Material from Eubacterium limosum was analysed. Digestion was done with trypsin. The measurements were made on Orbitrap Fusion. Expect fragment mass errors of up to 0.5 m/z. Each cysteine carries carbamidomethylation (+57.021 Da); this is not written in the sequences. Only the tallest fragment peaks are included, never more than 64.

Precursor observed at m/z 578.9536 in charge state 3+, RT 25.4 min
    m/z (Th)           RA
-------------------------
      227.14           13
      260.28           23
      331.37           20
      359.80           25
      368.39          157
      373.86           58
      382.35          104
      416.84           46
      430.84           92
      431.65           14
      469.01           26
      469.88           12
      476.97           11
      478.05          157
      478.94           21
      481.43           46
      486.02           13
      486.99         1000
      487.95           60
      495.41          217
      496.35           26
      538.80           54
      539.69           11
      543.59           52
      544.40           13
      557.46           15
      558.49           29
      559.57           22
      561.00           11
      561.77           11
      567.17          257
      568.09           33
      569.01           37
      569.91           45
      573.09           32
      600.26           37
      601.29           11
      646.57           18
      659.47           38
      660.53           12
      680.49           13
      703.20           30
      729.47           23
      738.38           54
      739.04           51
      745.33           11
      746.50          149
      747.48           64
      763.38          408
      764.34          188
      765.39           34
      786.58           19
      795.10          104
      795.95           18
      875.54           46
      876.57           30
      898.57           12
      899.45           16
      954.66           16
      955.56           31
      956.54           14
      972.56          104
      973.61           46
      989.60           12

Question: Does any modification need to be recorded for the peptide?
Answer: No.

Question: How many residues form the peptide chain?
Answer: It has 16 residues.

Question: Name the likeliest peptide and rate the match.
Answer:
- GNHAGYYPESTNIALK	very strong

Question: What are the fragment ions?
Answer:
260.28  y(2)
382.35  b(7)^2
430.84  b(8)^2
478.05  y(9)-18^2
486.99  y(9)^2
495.41  b(9)^2
538.80  b(10)^2
558.49  y(5)
600.26  b(6)
601.29  b(6) iso1
659.47  y(6)
660.53  y(6) iso1
738.38  b(14)^2
746.50  y(7)
747.48  y(7) iso1
763.38  b(7)
764.34  b(7) iso1
795.10  b(15)^2
875.54  y(8)
876.57  y(8) iso1
955.56  y(9)-17
956.54  y(9)-17 iso1
972.56  y(9)
973.61  y(9) iso1

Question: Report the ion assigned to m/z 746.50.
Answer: The peak at m/z 746.50 is assigned to y(7), which represents the last 7 residues (STNIALK), charge 1+.